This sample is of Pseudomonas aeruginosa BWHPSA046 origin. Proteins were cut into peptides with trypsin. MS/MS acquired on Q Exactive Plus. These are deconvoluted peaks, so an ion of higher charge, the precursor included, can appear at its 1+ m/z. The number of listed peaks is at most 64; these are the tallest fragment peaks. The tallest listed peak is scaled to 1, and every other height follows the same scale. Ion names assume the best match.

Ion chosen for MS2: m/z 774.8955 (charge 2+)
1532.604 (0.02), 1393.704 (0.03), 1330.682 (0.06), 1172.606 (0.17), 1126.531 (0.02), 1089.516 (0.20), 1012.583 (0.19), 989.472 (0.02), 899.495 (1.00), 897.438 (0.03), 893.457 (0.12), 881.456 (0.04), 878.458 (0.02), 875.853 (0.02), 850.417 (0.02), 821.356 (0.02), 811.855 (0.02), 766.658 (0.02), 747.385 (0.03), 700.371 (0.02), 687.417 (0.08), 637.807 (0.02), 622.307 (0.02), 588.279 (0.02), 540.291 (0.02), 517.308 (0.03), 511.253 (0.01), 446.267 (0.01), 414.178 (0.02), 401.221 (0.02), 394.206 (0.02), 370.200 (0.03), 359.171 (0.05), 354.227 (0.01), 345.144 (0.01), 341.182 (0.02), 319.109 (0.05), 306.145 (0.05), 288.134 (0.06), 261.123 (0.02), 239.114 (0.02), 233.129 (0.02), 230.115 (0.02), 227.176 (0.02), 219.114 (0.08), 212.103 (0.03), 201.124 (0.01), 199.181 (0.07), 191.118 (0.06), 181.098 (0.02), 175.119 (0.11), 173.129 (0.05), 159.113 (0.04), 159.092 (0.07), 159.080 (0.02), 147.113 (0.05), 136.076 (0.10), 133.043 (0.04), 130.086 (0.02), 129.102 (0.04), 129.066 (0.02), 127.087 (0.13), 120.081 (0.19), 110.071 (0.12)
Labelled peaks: 120.081: Imm-F | 129.066: int AG | 133.043: Imm-C(cam) | 175.119: y1 | 191.118: a2 | 212.103: int ASA-H2O | 219.114: b2 | 230.115: int ASA | 288.134: b3-H2O | 306.145: b3 | 319.109: int SAC(cam) | 359.171: b4-H2O | 446.267: y4 | 511.253: int PDAVAG | 517.308: y5 | 687.417: y7 | 899.495: y9 | 1012.583: y10 | 1172.606: y11 | 1330.682: y13
Best candidate: FASAC(cam)LPDAVAGLTR
Reliability: 99%
PTMs: carbamidomethylation on C5 | Chemical formula: C67H109N19O21S | Explained intensity: 58% | Order taken from the database: F1-A2, P7-D8, A9-V10, G12-T14